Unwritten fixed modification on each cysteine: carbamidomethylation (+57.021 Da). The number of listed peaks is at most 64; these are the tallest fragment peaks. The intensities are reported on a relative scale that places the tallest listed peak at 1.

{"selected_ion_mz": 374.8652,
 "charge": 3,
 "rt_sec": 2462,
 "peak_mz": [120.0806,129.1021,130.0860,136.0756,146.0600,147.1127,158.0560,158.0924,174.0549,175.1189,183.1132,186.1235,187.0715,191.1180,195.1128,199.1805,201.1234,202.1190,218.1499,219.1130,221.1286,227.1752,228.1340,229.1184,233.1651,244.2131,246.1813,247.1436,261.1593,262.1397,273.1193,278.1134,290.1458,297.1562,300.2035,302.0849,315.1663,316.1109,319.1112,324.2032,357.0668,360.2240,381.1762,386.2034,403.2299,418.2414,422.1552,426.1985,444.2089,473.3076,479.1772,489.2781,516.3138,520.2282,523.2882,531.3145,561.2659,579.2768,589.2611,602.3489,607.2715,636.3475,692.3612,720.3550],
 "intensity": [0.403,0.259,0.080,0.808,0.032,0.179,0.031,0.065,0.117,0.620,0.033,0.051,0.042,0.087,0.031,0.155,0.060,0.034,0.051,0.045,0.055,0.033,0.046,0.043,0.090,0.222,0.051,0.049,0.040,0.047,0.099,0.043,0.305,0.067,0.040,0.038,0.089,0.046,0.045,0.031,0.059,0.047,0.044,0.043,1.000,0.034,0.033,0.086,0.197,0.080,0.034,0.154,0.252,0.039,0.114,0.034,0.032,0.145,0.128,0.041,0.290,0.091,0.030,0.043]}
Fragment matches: 175.1189 (y1+ +R), 290.1458 (y2+ +D), 403.2299 (y3+ +L), 202.1190 (y3++), 516.3138 (y4+ +L), 186.1235 (b2+ +KG), 315.1663 (b3+ +E), 444.2089 (b4+ +E), 607.2715 (b5+ +Y), 720.3550 (b6+ +L), 158.0924 (y1-NH3+), 273.1193 (y2-NH3+), 386.2034 (y3-NH3+), 297.1562 (b3-H2O+), 426.1985 (b4-H2O+), 589.2611 (b5-H2O+), 579.2768 (a5+), 692.3612 (a6+), 187.0715 (int(GE)), 199.1805 (int(LL-CO)), 201.1234 (int(LD-CO)), 227.1752 (int(LL)), 229.1184 (int(LD)), 422.1552 (int(EEY)), 479.1772 (int(GEEY)), 136.0756 (immonium Y)
Best hit: KGEEYLLDR
Reliability: confident, 99%
Molecular formula: C49H79N13O17 | Theoretical neutral mass: 1121.5717 Da | Bond coverage: 7 of 8 | Order not shown by the fragments: K1-G2

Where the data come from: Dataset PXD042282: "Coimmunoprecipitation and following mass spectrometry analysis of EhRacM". The origin of the sample is Entamoeba histolytica HM-1:IMSS. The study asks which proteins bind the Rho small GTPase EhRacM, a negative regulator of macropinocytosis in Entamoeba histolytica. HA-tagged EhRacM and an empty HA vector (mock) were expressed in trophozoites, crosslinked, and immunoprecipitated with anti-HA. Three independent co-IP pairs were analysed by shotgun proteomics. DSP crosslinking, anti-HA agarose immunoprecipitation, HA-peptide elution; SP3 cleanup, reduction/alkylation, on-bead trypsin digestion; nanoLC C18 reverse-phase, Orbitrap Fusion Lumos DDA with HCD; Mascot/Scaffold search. Conditions of this sample: strain: HM-1:IMSS; material: trophozoites; genotype: empty vector (pEhEx-HA mock); treatment: DSP crosslinking; medium: BIS medium; extract: anti-HA co-immunoprecipitation eluate. The sample was digested using trypsin. The mass spectrometer was Orbitrap Fusion Lumos.